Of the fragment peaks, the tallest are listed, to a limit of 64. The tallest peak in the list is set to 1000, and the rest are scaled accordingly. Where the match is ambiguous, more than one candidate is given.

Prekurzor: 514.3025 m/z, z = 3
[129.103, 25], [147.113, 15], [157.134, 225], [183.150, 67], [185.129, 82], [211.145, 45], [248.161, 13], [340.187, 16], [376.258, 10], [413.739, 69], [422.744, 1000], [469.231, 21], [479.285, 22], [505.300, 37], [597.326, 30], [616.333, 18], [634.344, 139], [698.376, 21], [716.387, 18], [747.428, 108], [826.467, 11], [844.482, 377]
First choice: ALAAKAGKDKSAPQGK
ID confidence: weak
Precursor neutral mass: 1539.886 Da
Fragment ions: 129.103 is y1-H2O; 147.113 is y1; 157.134 is a2; 185.129 is b2; 413.739 is b9++; 698.376 is y7-NH3; 826.467 is b9
Apparently also in the isolation window: ALPLEEKTK/2 at m/z 514.81, with 248.161 is y2; 376.258 is y3; 505.300 is y4; 634.344 is y5; 747.428 is y6; 844.482 is y7

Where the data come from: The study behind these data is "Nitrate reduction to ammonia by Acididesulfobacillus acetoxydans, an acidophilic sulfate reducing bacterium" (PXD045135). Material from Acididesulfobacillus acetoxydans was analysed. Experimental condition: strain: DSM 29876; material: cells; medium: anoxic basal medium with glycerol and yeast extract; time: mid-exponential phase; treatment: sulfate as electron acceptor (20 mM sulfate). Enzyme: trypsin. Acquired on Orbitrap Exploris 480 with HCD.